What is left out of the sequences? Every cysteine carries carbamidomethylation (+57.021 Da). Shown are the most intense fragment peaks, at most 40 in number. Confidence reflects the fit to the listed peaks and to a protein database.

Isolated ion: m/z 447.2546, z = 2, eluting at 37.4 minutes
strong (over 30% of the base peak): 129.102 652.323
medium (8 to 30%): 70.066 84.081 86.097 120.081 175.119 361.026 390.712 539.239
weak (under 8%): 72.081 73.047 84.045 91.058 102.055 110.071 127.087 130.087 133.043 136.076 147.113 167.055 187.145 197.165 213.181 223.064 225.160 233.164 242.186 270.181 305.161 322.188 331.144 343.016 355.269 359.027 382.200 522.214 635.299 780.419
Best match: LKLGCFR
Match probability: 0.99
Modifications: only the fixed ones
Monoisotopic mass: 892.4953 Da
Error: -0.7 ppm
Share of listed intensity explained: 49%
Neutral mass: 892.495 Da
Order taken from the database: G4-C5
Assignments:
* 652.323 = y5
* 86.097 = imm. L/I
* 539.239 = y4
* 84.081 = imm. K-NH3
* 120.081 = imm. F
* 390.712 = y6²⁺
* 175.119 = y1
* 242.186 = b2
* 331.144 = LGC internal
* 355.269 = b3
* 382.200 = y6-NH3²⁺
* 635.299 = y5-NH3
* 305.161 = y2-NH3
* 780.419 = y6
* 225.160 = b2-NH3
* 322.188 = y2
* 522.214 = y4-NH3
* 133.043 = imm. C(cam)

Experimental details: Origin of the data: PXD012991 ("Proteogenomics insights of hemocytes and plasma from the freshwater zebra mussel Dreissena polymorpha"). Sample: Dreissena polymorpha. Proteogenomic study of zebra mussel hemolymph combining RNA-seq-derived protein databases with shotgun proteomics to discover immune proteins in hemocytes and plasma. Four hemolymph-derived protein samples were analysed. Peptides were produced with trypsin as the protease. The instrument in this experiment was Q Exactive.